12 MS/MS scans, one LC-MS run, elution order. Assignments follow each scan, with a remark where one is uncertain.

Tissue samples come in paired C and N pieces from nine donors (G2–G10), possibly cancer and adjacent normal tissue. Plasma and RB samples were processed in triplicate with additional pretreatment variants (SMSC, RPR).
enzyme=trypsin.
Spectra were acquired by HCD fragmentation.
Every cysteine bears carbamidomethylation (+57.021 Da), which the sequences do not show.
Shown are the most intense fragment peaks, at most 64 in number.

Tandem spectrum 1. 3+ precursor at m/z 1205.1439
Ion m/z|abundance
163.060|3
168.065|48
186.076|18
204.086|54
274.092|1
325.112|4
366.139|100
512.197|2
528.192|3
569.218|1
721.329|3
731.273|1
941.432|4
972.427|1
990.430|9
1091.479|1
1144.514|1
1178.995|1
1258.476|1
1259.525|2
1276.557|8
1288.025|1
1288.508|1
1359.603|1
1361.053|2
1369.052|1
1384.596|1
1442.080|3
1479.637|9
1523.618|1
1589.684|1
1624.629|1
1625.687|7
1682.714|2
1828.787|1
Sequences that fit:
* N[Glycan:HexNAc6Hex6Fuc1]ATPGDTGAGCQK, probability 90%
Labelled peaks: {"ox HexNAc-2H2O": 168.07, "ox HexNAc-H2O": 186.08, "ox HexNAc": 204.09, "ox HexHexNAc": 366.14, "ox HexHexNAcFuc": 512.20, "ox Hex2HexNAc": 528.19, "y7": 721.33, "y10-H2O": 972.43, "y10": 990.43, "y11": 1091.48, "y12-H2O": 1144.51, "Y0": 1276.56, "Y1": 1479.64, "Y1+Fuc": 1625.69, "Y2": 1682.71, "Y2+Fuc": 1828.79}

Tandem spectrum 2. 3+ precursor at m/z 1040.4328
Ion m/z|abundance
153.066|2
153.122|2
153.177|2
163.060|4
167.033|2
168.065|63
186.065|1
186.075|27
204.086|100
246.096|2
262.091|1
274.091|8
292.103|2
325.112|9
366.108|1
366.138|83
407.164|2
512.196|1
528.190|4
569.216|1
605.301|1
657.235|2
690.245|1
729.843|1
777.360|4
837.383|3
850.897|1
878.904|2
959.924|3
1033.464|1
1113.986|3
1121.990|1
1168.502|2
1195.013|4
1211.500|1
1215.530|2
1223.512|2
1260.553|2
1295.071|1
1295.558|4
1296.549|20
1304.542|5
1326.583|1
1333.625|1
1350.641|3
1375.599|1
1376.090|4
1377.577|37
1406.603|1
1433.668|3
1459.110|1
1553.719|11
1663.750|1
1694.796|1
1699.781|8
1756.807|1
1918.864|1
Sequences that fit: not identified

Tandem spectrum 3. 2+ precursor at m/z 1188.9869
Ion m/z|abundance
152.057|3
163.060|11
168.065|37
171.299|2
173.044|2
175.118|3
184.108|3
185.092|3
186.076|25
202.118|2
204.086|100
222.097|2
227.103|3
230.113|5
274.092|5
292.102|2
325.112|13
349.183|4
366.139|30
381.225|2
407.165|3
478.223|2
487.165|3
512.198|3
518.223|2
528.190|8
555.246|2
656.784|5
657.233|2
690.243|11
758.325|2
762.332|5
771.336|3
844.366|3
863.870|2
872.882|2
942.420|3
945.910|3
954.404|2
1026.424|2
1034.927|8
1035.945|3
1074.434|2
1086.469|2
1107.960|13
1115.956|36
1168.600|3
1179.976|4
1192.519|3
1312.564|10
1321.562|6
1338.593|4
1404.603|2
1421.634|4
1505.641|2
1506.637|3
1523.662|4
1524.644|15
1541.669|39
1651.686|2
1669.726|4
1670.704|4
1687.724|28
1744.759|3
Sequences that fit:
* QTPEYQNESSR plus an N-glycan near 1038 Da; its composition is open, probability 90%
Labelled peaks: {"ox HexNAc-2H2O": 168.07, "y1": 175.12, "ox HexNAc-H2O": 186.08, "a2": 202.12, "ox HexNAc": 204.09, "PE internal": 227.10, "b2": 230.11, "y3": 349.18, "ox HexHexNAc": 366.14, "y4": 478.22, "ox HexHexNAcFuc": 512.20, "PEYQ internal": 518.22, "ox Hex2HexNAc": 528.19, "y9²⁺": 555.25, "Y1²⁺": 771.34, "Y1+Fuc²⁺": 844.37, "Y2²⁺": 872.88, "Y2+Fuc²⁺": 945.91, "Y4²⁺": 1034.93, "Y5²⁺": 1115.96, "y10-H2O": 1192.52, "Y0": 1338.59, "Y1": 1541.67, "Y1+Fuc": 1687.72, "Y2": 1744.76}

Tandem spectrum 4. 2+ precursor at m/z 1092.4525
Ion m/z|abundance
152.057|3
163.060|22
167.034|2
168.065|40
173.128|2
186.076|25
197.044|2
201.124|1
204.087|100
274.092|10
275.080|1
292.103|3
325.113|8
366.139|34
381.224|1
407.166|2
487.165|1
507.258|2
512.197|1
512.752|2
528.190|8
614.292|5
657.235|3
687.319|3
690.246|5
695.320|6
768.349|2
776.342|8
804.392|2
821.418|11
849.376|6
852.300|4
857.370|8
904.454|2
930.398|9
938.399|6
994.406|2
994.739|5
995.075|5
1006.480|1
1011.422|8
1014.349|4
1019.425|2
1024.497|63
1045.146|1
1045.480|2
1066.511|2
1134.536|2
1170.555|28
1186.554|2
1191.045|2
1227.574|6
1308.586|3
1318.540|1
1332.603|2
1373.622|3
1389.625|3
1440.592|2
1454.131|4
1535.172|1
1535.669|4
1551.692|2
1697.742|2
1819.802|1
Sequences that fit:
* SLNCTVK, glycosylated (about 1362 Da of glycan, composition uncertain), probability 90%
Labelled peaks: {"ox HexNAc-2H2O": 168.07, "a2": 173.13, "ox HexNAc-H2O": 186.08, "b2": 201.12, "ox HexNAc": 204.09, "NC internal": 275.08, "ox HexHexNAc": 366.14, "y4": 507.26, "ox HexHexNAcFuc": 512.20, "Y1²⁺": 512.75, "ox Hex2HexNAc": 528.19, "Y2²⁺": 614.29, "Y2+Fuc²⁺": 687.32, "Y3²⁺": 695.32, "Y4²⁺": 776.34, "Y0": 821.42, "Y5²⁺": 857.37, "Y1": 1024.50, "Y1+Fuc": 1170.56, "Y2": 1227.57, "Y2+Fuc": 1373.62, "Y3": 1389.63, "Y4": 1551.69}

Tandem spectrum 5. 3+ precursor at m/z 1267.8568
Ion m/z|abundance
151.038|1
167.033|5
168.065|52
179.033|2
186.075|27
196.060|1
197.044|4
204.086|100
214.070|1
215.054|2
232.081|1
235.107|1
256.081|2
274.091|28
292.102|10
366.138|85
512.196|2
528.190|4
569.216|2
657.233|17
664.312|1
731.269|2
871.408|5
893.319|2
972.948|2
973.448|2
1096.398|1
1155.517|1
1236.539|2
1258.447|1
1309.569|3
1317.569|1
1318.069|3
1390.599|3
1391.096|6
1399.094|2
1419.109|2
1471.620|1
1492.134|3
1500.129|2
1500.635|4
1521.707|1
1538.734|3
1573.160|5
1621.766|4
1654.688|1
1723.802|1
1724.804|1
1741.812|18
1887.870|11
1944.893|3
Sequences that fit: no peptide assigned

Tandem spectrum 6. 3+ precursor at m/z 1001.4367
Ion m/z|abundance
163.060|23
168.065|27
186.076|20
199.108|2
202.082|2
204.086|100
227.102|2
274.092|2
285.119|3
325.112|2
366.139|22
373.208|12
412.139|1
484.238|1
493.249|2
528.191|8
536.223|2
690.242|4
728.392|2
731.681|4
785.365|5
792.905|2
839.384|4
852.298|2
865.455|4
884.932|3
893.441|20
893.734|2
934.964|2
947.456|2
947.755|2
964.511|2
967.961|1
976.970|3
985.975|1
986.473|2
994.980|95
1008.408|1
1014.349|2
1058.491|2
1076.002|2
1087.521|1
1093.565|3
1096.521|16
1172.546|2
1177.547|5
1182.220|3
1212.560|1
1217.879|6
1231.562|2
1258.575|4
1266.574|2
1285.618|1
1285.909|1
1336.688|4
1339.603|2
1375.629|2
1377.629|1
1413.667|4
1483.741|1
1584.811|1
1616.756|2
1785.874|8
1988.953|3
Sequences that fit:
* N[Glycan:HexNAc2Hex5]STFGSVEVHNLQPEK, probability 90%
Labelled peaks: {"ox HexNAc-2H2O": 168.07, "ox HexNAc-H2O": 186.08, "PE-CO internal": 199.11, "b2": 202.08, "ox HexNAc": 204.09, "PE internal": 227.10, "b3-H2O": 285.12, "ox HexHexNAc": 366.14, "y3": 373.21, "y4-NH3": 484.24, "HNLQ internal": 493.25, "ox Hex2HexNAc": 528.19, "y6": 728.39, "Y3³⁺": 785.37, "y14²⁺": 792.91, "Y4³⁺": 839.38, "y7": 865.46, "Y0²⁺": 893.44, "y8": 964.51, "Y1²⁺": 994.98, "b10": 1058.49, "y9": 1093.57, "Y2²⁺": 1096.52, "b11": 1172.55, "Y3²⁺": 1177.55, "Y4²⁺": 1258.58, "b12": 1285.62, "y12": 1336.69, "Y5²⁺": 1339.60, "b13": 1413.67, "y13": 1483.74, "y14": 1584.81, "Y0": 1785.87, "Y1": 1988.95}

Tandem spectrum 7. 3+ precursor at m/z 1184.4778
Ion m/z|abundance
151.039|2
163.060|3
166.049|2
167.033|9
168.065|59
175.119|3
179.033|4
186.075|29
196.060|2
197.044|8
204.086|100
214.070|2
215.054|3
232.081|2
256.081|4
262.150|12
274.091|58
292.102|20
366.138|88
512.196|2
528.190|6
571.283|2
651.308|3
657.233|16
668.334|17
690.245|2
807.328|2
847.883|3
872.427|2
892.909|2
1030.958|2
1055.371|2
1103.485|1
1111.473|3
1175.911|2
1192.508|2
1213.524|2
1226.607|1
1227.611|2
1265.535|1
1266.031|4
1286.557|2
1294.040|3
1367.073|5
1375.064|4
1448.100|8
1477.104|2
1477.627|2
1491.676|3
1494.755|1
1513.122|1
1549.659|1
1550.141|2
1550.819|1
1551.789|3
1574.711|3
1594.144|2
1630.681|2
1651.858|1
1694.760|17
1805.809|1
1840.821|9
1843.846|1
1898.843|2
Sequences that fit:
* FEN[Glycan:HexNAc4Hex5Fuc1NeuAc1]QTGFPPPDSR, probability 90%
Labelled peaks: {"ox HexNAc-2H2O": 168.07, "y1": 175.12, "ox HexNAc-H2O": 186.08, "ox HexNAc": 204.09, "y2": 262.15, "ox NeuAc-H2O": 274.09, "ox NeuAc": 292.10, "ox HexHexNAc": 366.14, "ox HexHexNAcFuc": 512.20, "ox Hex2HexNAc": 528.19, "y5": 571.28, "y6-NH3": 651.31, "ox HexHexNAcNeuAc": 657.23, "y6": 668.33, "b7-NH3": 807.33, "Y1²⁺": 847.88, "y8": 872.43, "Y4²⁺": 1111.47, "Y5²⁺": 1192.51, "b11-NH3": 1213.52, "Y0": 1491.68, "Y1": 1694.76, "Y1+Fuc": 1840.82}

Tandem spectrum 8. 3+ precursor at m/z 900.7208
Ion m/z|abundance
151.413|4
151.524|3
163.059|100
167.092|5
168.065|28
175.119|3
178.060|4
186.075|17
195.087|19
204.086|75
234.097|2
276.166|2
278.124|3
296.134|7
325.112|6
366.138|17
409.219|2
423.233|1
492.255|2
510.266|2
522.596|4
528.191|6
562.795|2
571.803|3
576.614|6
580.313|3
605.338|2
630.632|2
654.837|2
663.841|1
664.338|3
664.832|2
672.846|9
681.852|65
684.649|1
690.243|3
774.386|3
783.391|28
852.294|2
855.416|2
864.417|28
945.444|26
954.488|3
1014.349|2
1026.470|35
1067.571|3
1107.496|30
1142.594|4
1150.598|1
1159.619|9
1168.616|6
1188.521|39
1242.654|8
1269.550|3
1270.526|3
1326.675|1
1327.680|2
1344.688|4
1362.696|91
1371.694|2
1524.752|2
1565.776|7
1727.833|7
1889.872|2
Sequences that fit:
* GHTLTLN[Glycan:HexNAc2Hex7]FTR, probability 90%
Labelled peaks: {"a2": 167.09, "ox HexNAc-2H2O": 168.07, "y1": 175.12, "ox HexNAc-H2O": 186.08, "b2": 195.09, "ox HexNAc": 204.09, "y2": 276.17, "b3-H2O": 278.12, "b3": 296.13, "ox HexHexNAc": 366.14, "b4": 409.22, "y3": 423.23, "b5-H2O": 492.26, "b5": 510.27, "Y2³⁺": 522.60, "ox Hex2HexNAc": 528.19, "Y3³⁺": 576.61, "Y0²⁺": 580.31, "b6-H2O": 605.34, "Y4³⁺": 630.63, "Y1²⁺": 681.85, "Y5³⁺": 684.65, "Y2²⁺": 783.39, "Y3²⁺": 864.42, "Y4²⁺": 945.44, "Y5²⁺": 1026.47, "Y0": 1159.62, "Y1": 1362.70, "Y2": 1565.78, "Y3": 1727.83, "Y4": 1889.87}

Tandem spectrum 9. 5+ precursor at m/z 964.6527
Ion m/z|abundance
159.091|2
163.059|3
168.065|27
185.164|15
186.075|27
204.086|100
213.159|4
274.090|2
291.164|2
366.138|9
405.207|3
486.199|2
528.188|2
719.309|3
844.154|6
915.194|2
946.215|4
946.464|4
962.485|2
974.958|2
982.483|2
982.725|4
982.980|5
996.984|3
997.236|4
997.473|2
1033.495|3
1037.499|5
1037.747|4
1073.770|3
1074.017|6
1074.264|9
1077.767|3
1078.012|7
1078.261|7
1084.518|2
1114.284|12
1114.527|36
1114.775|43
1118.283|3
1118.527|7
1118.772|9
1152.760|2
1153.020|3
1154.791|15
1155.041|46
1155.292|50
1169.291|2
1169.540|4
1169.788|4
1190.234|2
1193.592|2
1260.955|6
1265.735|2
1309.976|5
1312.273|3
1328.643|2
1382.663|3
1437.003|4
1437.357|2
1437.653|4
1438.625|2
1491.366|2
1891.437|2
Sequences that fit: not identified

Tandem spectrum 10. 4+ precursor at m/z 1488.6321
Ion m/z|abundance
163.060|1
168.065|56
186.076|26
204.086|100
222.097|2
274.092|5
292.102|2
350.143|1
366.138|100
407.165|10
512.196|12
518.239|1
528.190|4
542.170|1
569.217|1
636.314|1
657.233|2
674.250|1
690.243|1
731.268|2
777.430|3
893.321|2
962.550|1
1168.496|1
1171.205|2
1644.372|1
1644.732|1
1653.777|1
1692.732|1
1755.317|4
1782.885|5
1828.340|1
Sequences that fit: no peptide assigned

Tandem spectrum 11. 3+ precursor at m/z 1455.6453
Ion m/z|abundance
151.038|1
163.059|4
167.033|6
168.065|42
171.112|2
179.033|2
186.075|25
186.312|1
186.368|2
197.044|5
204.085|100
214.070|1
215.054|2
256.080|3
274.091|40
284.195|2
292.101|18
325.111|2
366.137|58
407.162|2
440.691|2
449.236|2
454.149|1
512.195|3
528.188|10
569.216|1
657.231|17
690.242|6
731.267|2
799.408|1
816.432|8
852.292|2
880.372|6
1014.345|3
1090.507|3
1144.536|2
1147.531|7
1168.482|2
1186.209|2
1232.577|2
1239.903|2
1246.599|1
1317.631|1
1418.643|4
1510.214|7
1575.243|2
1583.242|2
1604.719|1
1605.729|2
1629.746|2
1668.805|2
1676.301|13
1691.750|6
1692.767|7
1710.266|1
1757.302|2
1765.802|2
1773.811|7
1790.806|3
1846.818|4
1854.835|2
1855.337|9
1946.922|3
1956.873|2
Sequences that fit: unassigned

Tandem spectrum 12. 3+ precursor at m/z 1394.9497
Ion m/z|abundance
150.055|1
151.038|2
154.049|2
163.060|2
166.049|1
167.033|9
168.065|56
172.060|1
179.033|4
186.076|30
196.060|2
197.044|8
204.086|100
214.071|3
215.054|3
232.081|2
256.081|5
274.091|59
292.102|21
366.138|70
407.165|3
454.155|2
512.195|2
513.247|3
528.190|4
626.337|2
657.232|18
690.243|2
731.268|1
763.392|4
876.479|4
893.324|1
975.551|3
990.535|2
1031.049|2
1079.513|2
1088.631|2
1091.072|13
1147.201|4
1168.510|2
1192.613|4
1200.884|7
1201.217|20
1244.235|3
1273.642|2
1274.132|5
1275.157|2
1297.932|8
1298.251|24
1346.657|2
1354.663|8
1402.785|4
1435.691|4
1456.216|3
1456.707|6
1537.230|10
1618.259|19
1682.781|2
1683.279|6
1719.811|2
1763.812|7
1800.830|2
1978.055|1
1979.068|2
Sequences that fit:
* NSFNISNLLVLHLSHNR carrying about 2205 Da of N-glycan of unsettled composition, probability 90%
Labelled peaks: {"ox HexNAc-2H2O": 168.07, "ox HexNAc-H2O": 186.08, "ox HexNAc": 204.09, "ox NeuAc-H2O": 274.09, "ox NeuAc": 292.10, "ox HexHexNAc": 366.14, "y4": 513.25, "ox Hex2HexNAc": 528.19, "y5": 626.34, "ox HexHexNAcNeuAc": 657.23, "y6": 763.39, "y7": 876.48, "y8": 975.55, "y9": 1088.63, "Y1²⁺": 1091.07, "Y2²⁺": 1192.61, "Y3²⁺": 1273.64, "Y4²⁺": 1354.66, "y12": 1402.79, "Y5²⁺": 1435.69, "Y0": 1978.06, "Y0 M+1": 1979.07}